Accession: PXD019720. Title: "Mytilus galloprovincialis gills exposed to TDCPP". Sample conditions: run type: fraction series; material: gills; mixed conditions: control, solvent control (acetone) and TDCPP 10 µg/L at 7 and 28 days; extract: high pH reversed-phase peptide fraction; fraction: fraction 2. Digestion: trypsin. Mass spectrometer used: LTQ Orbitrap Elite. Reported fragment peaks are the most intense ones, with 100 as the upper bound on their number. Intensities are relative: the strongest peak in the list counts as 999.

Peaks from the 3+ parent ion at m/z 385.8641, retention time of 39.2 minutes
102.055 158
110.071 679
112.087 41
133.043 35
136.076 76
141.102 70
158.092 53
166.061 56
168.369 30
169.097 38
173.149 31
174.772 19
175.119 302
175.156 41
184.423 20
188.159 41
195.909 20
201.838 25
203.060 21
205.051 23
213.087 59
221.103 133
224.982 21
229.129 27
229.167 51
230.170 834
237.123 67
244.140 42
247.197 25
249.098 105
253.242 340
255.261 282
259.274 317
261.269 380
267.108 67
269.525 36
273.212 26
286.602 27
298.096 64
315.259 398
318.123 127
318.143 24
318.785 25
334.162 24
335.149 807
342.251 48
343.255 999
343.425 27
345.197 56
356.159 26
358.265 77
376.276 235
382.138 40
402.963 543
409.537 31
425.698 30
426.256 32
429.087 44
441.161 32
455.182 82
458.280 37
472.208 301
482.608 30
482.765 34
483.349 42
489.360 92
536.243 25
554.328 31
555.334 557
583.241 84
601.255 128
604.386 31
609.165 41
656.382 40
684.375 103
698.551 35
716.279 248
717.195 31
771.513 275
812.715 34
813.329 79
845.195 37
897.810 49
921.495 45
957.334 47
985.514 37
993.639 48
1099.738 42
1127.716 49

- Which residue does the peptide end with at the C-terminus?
  Arginine, R.

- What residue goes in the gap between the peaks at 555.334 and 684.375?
  Here the gap is 129.041, a match for glutamate (E) with its residue mass of 129.043.

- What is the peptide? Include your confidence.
  1. [TMT6plex]-LPDEHC[Carbamidomethyl]R, 0.99

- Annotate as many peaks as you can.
  m/z 343.255: b1
m/z 230.170: tag ion
m/z 335.149: y2
m/z 110.071: Imm-H
m/z 555.334: b3
m/z 315.259: a1
m/z 175.119: y1
m/z 472.208: y3
m/z 716.279: y5
m/z 102.055: Imm-E
m/z 601.255: y4
m/z 318.123: y2-NH3
m/z 249.098: int EH-H2O
m/z 684.375: b4
m/z 583.241: y4-H2O
m/z 455.182: y3-NH3
m/z 813.329: y6
m/z 267.108: int EH
m/z 298.096: int HC[Carbamidomethyl]
m/z 213.087: int PD
m/z 158.092: y1-NH3
m/z 112.087: Imm-R-NH3
m/z 656.382: a4
m/z 382.138: int DEH
m/z 133.043: Imm-C(cam)